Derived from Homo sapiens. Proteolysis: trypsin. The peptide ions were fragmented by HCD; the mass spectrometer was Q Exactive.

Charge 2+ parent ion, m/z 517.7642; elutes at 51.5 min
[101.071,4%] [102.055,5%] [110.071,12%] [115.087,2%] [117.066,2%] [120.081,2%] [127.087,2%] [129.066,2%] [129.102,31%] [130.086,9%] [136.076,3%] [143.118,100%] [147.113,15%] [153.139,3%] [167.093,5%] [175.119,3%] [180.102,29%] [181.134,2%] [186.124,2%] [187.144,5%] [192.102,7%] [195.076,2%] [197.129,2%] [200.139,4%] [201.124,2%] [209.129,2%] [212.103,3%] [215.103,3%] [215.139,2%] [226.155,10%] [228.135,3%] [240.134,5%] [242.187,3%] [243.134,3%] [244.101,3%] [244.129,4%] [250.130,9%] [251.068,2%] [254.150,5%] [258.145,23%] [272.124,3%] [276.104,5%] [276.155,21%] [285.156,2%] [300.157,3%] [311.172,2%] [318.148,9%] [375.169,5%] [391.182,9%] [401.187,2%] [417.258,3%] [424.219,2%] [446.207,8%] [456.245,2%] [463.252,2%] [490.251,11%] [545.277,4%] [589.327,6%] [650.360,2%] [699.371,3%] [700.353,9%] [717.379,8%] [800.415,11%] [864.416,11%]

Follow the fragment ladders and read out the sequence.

Neutral precursor mass: 1033.514 Da, from m/z 517.7642 at charge 2+.

y ions, from the C-terminus, starting at water plus a proton (19.018):
y1 147.113: +128.095 = K
y2 276.155: +129.042 = E
y3 391.182: +115.027 = D
y4 490.251: +99.069 = V
y6 717.379: +227.128 = possibly A + R, or L/I + N, or Q + V (order not shown)
y7 864.416: +147.037 = M(+15.99)
What remains between the final y ion and the whole peptide (MH+)? 170.11 = L/I with the terminal +57.02

For the b series, read from the N-terminus and start from a proton (1.007):
b(n) 318.148: +317.141 = a stretch of undetermined residues
b(n) 446.207: +128.059 = Q
b(n) 545.277: +99.070 = V

Peptide: (+57.02)-IM(+15.99)QVVDEK | calculated mass: 1033.511 Da. These steps cannot tell L from I.

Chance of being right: 85%
Matched peaks:
m/z 101.071: immonium Q
m/z 102.055: immonium E
m/z 129.102: y1-H2O
m/z 130.086: y1-NH3
m/z 143.118: a1
m/z 147.113: y1
m/z 200.139: QV-CO internal
m/z 215.103: VD internal
m/z 228.135: QV internal
m/z 254.150: b2-CH4SO
m/z 258.145: y2-H2O
m/z 276.104: M(+15.99)Q internal
m/z 276.155: y2
m/z 318.148: b2
m/z 375.169: M(+15.99)QV internal
m/z 391.182: y3
m/z 446.207: b3
m/z 490.251: y4
m/z 545.277: b4
m/z 699.371: y6-H2O
m/z 700.353: y6-NH3
m/z 717.379: y6
m/z 800.415: y7-CH4SO
m/z 864.416: y7